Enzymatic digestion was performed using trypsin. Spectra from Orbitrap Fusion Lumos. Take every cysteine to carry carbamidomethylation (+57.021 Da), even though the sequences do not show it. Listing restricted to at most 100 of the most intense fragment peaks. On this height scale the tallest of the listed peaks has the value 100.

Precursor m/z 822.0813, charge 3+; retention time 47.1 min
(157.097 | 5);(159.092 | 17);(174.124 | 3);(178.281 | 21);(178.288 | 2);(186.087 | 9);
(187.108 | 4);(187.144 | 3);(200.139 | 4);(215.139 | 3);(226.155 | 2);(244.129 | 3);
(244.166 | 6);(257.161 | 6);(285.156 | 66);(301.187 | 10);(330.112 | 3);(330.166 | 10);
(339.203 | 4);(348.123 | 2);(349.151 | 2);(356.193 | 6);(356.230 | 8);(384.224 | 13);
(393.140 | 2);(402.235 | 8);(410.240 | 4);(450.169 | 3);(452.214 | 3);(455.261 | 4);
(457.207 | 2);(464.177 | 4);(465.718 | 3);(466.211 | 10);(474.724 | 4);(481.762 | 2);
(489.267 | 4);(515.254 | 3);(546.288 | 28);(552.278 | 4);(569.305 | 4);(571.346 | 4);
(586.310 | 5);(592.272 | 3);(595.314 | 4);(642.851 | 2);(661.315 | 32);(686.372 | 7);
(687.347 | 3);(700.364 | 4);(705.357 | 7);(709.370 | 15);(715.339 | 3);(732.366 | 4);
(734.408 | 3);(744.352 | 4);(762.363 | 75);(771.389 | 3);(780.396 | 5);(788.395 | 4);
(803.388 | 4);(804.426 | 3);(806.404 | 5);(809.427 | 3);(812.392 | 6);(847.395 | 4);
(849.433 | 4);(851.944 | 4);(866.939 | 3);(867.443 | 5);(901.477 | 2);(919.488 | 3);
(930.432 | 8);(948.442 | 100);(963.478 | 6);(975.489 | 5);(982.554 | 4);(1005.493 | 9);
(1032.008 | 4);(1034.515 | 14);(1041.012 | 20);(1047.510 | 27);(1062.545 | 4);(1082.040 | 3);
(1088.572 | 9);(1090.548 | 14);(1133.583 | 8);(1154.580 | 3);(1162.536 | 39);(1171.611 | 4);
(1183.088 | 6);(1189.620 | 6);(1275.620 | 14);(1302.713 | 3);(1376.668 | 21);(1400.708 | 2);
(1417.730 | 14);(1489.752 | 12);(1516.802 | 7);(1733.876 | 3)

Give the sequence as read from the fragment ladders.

Since the precursor at m/z 822.0813 has charge 3+, its neutral mass is 2463.222 Da.

Series: y; read from: C-terminus; start: water plus a proton (19.018):
y2 244.166: +225.148 = a gap consistent with K + P
y3 301.187: +57.021 = G
y4 402.235: +101.048 = T
y5 489.267: +87.032 = S
y6 546.288: +57.021 = G
y7 661.315: +115.027 = D
y8 762.363: +101.048 = T
y9 948.442: +186.079 = W
y10 1047.510: +99.068 = V
y11 1162.536: +115.026 = D
y12 1275.620: +113.084 = L/I
y13 1376.668: +101.048 = T
y14 1489.752: +113.084 = L/I
Last y ion to whole peptide (MH+): 974.48 = a gap (residues unknown)

b-ion series, N-terminus onward, starting at 1.007 (a proton):
b? 157.097: +156.090 = a gap consistent with R, or G + V
b? 285.156: +128.059 = Q
b? 384.224: +99.068 = V
b? 455.261: +71.037 = A
b? 569.305: +114.044 = N
b? 732.366: +163.061 = Y
b? 847.395: +115.029 = D
b? 975.489: +128.094 = K
b? 1088.572: +113.083 = L/I
b? 1189.620: +101.048 = T
b? 1302.713: +113.093 = L/I
b? 1417.730: +115.017 = D
b? 1516.802: +99.072 = V

Together the steps give <gap 156.090>QVANYDKLTLDVWTDGSTG<gap 225.148>, with each open stretch written as its mass. Any L could be I.

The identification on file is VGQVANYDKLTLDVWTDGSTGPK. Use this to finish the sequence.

VG accounts for the 156.090 gap (calc. 156.090).
PK accounts for the 225.148 gap (calc. 225.148).
Total: 2463.228 Da calculated, 2463.222 Da from the precursor.

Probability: 0.99
Peak identities:
244.166 y2
301.187 y3
402.235 y4
489.267 y5
546.288 y6
661.315 y7
762.363 y8
948.442 y9
474.724 y9^2
1047.510 y10
1162.536 y11
1275.620 y12
1376.668 y13
1489.752 y14
809.427 y15^2
866.939 y16^2
1005.493 y18^2
1041.012 y19^2
1090.548 y20^2
1154.580 y21^2
1183.088 y22^2
157.097 b2
285.156 b3
384.224 b4
455.261 b5
569.305 b6
732.366 b7
847.395 b8
975.489 b9
1088.572 b10
1189.620 b11
595.314 b11^2
1302.713 b12
1417.730 b13
709.370 b13^2
1516.802 b14
851.944 b15^2
1032.008 b19^2
226.155 y2-18
744.352 y8-18
930.432 y9-18
465.718 y9-18^2
466.211 y9-17^2
515.254 y10-18^2
1082.040 y20-17^2
552.278 b6-17
715.339 b7-17
1171.611 b11-18
586.310 b11-18^2
642.851 b12-18^2
1400.708 b13-17
700.364 b13-18^2
257.161 a3
356.230 a4
186.087 GQ internal
187.144 LT-28 internal
215.139 LT internal
244.129 DK internal
330.166 TLD internal
349.151 ANY internal
356.193 GQVA internal
393.140 NYD internal
464.177 ANYD internal
159.092 immonium W
867.443 y16^2 isotope